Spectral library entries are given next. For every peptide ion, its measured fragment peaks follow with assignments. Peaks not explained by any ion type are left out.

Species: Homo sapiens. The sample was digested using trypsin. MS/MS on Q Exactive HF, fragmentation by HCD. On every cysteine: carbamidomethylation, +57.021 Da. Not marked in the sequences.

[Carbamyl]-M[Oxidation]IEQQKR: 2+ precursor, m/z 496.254
84.045:16 = E-H2O immonium; 84.081:36 = K-NH3 immonium
86.097:100 = L/I immonium; 101.072:21 = Q immonium
102.055:21 = E immonium; 112.087:33 = R-NH3 immonium
163.054:12 = a(1); 175.119:56 = y(1)
191.049:89 = b(1); 240.136:7 = b(2)-CH4SO
280.170:5 = y(4)^2; 303.214:14 = y(2)
304.133:10 = b(2); 335.685:7 = y(5)-H2O^2
344.690:9 = y(5)^2; 401.233:18 = y(6)^2
431.273:23 = y(3); 464.254:36 = p-CH4SO^2
487.741:68 = p-NH3^2; 542.306:15 = y(4)-NH3
559.332:54 = y(4); 670.369:8 = y(5)-H2O
688.375:51 = y(5); 801.460:34 = y(6)
How sure: very likely, 90%